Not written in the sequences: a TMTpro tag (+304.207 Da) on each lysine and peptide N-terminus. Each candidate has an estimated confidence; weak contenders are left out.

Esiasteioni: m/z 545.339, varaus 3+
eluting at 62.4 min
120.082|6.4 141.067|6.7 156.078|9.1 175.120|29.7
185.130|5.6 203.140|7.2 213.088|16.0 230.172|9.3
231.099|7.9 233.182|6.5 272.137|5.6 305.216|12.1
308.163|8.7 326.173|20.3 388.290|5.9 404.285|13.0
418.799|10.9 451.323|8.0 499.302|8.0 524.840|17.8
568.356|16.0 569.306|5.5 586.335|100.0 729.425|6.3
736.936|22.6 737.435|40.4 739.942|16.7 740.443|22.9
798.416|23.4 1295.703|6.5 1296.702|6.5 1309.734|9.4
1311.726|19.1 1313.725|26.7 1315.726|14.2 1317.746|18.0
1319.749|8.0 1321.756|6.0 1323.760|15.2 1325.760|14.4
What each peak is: 175.12: y1 +R; 499.30: y4 +PLN; 586.34: y5 +S; 798.42: y7 +PD; 404.29: b1 +V; 418.80: b2++ +K; 524.84: b4++ +PD; 568.36: b5++ +S; 272.14: y2-NH3; 569.31: y5-NH3; 305.22: intact tag
Candidates: {"VKPDSPLNR": 0.99}
Calculated monoisotopic mass: 1632.9808 Da
Intensity explained: 40%
Backbone bonds with an ion: 5 of 8
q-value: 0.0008
Species: Mus musculus
Stretches of unproven order: P3-D4, P6-N8

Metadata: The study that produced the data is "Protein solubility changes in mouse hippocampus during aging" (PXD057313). This sample is of Mus musculus origin. Sample details: run type: fraction series; material: hippocampus; fraction: 9. Peptides were produced with trypsin as the protease. Instrument: Orbitrap Exploris 480, HCD.